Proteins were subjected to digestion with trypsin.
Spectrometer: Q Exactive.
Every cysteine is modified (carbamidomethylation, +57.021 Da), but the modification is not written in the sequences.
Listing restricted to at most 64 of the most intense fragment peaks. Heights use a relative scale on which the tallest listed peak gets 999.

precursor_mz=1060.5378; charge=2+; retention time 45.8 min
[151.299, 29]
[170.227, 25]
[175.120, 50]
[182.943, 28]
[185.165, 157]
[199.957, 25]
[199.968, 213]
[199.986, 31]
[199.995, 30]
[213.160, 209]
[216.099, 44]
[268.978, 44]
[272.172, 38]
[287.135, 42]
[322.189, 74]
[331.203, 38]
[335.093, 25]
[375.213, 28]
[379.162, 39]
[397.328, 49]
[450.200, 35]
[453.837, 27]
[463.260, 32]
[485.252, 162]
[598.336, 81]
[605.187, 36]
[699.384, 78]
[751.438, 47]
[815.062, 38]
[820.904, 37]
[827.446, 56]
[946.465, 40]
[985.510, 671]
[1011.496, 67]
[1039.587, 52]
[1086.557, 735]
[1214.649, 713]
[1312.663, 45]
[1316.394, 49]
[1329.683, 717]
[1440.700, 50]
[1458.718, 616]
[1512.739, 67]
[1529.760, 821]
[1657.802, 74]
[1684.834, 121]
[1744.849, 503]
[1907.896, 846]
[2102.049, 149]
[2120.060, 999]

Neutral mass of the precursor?
2119.061 Da; that is (m/z − 1.00728) times 2.

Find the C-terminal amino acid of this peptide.
Arginine, i.e. R.

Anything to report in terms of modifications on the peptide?
None to report.

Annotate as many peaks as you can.
175.120 = y1 +R, 322.189 = y2 +F, 485.252 = y3 +Y, 598.336 = y4 +L, 699.384 = y5 +T, 827.446 = y6 +Q, 985.510 = y8 +GT, 1086.557 = y9 +T, 1214.649 = y10 +K, 1329.683 = y11 +D, 1458.718 = y12 +E, 1529.760 = y13 +A, 1657.802 = y14 +Q, 1744.849 = y15 +S, 1907.896 = y16 +Y, 213.160 = b2 +VL, 463.260 = b4 +YS, 1312.663 = y11-17, 1440.700 = y12-18, 1512.739 = y13-17, 820.904 = y14-17(2+), 185.165 = a2, 2120.060 = precursor, 216.099 = internal SQ, 287.135 = internal SQA, 379.162 = internal YSQ, 450.200 = internal YSQA

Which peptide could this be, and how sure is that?
#1 VLYSQAEDKTGTQTLYFR (99%)

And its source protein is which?
DUF2259 domain-containing protein (FUT82_07340, A0A0B7GSA4, Treponema phagedenis), residues 112 to 129.

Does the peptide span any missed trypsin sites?
The chain stayed uncut after K9, which makes 1.